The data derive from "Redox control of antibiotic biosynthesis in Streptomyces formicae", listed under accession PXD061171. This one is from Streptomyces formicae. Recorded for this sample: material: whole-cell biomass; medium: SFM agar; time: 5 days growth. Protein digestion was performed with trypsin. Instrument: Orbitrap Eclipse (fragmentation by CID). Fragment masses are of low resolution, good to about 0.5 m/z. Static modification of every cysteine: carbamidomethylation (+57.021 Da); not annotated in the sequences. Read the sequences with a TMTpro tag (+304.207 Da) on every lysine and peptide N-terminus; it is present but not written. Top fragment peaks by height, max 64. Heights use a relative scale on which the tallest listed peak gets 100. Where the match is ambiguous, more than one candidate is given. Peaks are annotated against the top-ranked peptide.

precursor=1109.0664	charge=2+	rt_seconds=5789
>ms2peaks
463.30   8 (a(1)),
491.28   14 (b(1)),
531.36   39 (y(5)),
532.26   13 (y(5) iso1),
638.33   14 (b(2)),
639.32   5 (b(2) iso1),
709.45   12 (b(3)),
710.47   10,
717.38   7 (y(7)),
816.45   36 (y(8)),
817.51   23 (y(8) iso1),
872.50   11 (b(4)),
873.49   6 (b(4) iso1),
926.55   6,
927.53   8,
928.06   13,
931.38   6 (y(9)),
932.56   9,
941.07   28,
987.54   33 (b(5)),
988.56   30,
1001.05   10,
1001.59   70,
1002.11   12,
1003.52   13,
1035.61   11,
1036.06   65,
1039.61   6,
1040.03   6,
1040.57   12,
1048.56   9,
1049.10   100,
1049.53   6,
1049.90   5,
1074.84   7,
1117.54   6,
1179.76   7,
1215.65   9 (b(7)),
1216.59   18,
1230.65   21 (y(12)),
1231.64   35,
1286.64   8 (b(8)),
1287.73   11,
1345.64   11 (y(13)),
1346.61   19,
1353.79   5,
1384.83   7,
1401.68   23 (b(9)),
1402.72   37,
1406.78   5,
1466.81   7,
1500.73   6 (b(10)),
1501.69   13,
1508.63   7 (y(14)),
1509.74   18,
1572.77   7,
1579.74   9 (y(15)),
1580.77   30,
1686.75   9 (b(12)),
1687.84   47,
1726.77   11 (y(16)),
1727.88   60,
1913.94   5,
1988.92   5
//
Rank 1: WFAYDEVADVADASVVR
Probability: 99%
Mods: only the fixed ones
Molecular formula: C95[13C]7H150N22[15N]2O31
Precursor mass error: +4.9 ppm
Share of listed intensity explained: 31%
Backbone bonds with an ion: 10 of 16
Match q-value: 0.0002
Neutral mass: 2216.118 Da